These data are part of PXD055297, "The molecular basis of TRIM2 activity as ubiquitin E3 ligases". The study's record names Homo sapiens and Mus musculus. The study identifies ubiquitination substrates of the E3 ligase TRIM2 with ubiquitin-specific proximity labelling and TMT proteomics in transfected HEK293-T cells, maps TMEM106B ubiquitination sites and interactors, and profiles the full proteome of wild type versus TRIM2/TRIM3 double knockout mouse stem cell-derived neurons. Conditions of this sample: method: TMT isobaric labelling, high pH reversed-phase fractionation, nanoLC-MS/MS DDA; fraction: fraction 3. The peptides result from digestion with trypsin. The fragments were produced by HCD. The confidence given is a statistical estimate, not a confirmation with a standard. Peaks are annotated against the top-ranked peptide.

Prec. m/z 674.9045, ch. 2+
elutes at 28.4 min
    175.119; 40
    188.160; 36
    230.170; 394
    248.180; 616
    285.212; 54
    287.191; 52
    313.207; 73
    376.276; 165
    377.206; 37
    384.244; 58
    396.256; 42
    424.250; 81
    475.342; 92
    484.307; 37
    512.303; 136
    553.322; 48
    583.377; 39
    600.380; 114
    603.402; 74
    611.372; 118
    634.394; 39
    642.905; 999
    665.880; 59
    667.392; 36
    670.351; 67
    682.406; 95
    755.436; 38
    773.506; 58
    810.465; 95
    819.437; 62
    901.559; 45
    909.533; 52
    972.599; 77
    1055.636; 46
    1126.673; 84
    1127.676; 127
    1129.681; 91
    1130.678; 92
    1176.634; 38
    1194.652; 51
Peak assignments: 376.28 y1 +K(+229.16), 475.34 y2 +V, 603.40 y3 +Q, 773.51 y5 +VA, 901.56 y6 +Q, 972.60 y7 +A, 377.21 b1 +(+229.16)-M(+15.99), 384.24 b2-CH4SO, 512.30 b3-CH4SO, 611.37 b4-CH4SO, 682.41 b5-CH4SO, 810.47 b6-CH4SO, 909.53 b7-CH4SO, 642.91 precursor-CH4SO++, 230.17 intact tag
Best match: (+229.16)-M(+15.99)AQVAQVK(+229.16) [90%]
Elemental formula: C53[13C]8H107N13[15N]2O16S; Theoretical neutral mass: 1347.7950 Da; Error: -0.4 ppm; Explained intensity: 55%; Backbone bonds with an ion: 6 of 7; Protein match: Transmembrane 7 superfamily member 3 (Tm7sf3, Q9CRG1); Observed mass: 1347.794 Da